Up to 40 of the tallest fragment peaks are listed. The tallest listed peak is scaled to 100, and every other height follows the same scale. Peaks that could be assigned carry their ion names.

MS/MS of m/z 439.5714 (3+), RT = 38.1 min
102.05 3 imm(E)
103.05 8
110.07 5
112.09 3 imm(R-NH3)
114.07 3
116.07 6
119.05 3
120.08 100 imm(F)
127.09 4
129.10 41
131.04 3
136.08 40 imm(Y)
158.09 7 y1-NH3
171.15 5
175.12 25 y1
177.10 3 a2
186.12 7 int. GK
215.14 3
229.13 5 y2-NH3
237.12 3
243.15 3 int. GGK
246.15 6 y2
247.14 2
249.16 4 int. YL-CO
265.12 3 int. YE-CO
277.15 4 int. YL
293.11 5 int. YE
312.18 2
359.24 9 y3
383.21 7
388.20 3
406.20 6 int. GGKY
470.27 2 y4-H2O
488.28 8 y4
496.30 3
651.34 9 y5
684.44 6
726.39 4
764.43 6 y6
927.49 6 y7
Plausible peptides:
  FGGKYLYEIAR (prob. 99%)
PTMs: none
Elemental formula: C63H93N15O16
Calculated monoisotopic mass: 1315.6925 Da
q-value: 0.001
Protein: Albumin (ALB, A0A6I9IHM8)
Species: Vicugna pacos

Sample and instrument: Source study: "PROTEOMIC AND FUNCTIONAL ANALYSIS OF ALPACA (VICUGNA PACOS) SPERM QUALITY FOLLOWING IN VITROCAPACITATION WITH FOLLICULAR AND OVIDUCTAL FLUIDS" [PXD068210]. Species: Vicugna pacos. enzyme=trypsin. Fragmentation by HCD; spectra measured on Q Exactive.